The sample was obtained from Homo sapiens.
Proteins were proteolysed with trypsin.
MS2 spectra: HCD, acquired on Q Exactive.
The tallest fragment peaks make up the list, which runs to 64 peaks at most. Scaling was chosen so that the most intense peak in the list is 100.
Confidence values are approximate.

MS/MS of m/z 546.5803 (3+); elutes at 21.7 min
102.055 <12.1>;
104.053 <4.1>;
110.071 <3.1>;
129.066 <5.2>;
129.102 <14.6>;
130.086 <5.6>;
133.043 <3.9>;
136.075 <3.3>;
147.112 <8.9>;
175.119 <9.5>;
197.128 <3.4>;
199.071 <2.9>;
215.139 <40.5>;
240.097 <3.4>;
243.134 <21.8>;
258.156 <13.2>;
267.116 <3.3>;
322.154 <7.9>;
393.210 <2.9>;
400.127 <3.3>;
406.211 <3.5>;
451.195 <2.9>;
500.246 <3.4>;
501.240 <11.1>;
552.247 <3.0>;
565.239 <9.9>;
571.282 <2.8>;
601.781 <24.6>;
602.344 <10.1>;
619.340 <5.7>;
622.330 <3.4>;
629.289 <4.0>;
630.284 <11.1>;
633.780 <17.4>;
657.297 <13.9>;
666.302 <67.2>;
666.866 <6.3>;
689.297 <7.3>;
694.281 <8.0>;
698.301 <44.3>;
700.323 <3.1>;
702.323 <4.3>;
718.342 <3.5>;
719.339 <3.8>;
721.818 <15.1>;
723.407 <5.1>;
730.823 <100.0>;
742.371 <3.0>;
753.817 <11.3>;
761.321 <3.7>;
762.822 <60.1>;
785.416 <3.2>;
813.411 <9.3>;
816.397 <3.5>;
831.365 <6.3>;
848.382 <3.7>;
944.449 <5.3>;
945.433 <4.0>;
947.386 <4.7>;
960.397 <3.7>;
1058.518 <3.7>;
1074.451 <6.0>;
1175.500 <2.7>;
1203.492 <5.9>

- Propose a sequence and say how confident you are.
  IEEVRDAMENEM(ox)R, very strong, 99%

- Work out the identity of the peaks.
  102.055,imm. E
104.053,imm. M
175.119,y1
215.139,a2
243.134,b2
258.156,y2-CH4SO
322.154,y2
451.195,y3
500.246,int. EVRD
501.240,y4-CH4SO
565.239,y4
601.781,y10-CH4SO++
630.284,y5-CH4SO
633.780,y10++
666.302,y11-CH4SO++
689.297,y11-H2O++
694.281,y5
698.301,y11++
730.823,y12-CH4SO++
742.371,b6
753.817,y12-H2O++
761.321,y6-CH4SO
762.822,y12++
785.416,a7
813.411,b7
944.449,b8
947.386,y8-CH4SO

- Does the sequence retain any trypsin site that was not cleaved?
  Total missed: 1 (after R5).

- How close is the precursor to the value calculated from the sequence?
  By calculation the m/z is 546.5801, which means an error of +0.3 ppm.

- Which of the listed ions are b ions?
  b2, b6, b7 and b8.